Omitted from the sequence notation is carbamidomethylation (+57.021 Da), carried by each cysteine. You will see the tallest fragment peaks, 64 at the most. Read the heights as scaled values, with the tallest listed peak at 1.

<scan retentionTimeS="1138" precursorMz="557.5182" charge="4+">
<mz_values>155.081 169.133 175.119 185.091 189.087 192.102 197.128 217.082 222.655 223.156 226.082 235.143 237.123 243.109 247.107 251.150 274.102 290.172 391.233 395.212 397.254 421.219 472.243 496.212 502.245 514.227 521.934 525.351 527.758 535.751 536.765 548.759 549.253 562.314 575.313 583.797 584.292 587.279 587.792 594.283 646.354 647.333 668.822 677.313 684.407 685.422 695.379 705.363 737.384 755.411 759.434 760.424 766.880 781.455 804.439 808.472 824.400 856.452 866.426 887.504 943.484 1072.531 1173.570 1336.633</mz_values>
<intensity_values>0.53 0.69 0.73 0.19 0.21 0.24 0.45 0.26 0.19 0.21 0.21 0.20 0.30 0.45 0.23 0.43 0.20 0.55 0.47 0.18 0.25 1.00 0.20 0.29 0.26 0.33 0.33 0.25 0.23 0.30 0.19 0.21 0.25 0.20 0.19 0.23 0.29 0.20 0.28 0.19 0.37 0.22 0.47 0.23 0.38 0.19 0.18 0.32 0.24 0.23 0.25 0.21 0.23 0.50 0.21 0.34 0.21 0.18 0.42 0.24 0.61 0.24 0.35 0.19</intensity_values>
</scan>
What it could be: {"NQSTTYPVYTESTDDKHLK": "99%"}
Cleavages seen: 10 of 18
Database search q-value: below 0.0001
Source protein: Adenomatous polyposis coli protein (APC, P25054)
Position in protein: 1070-1088
Precursor neutral mass: 2226.044 Da
Fragment assignments:
* 226.08 = b2-NH3
* 243.11 = b2
* 397.25 = y3
* 472.24 = y8 2+
* 496.21 = internal DDKH
* 514.23 = b5-H2O
* 525.35 = y4
* 527.76 = y9-H2O 2+
* 536.77 = y9 2+
* 668.82 = y11 2+
* 677.31 = internal PVYTES
* 737.38 = y6-H2O
* 755.41 = y6
* 766.88 = y13 2+
* 856.45 = y7
* 943.48 = y8
* 1072.53 = y9
* 1173.57 = y10
* 1336.63 = y11

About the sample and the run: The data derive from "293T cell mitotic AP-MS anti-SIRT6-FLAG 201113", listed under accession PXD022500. The sample was obtained from Homo sapiens. Recorded for this sample: strain: HEK293T; material: cells; treatment: paclitaxel (mitotic arrest); time: mitosis; medium: DMEM with 10% fetal bovine serum; extract: anti-FLAG immunoprecipitation, in-gel digest. The peptides result from digestion with trypsin. For these measurements the instrument was Q Exactive HF and fragmentation was done by HCD.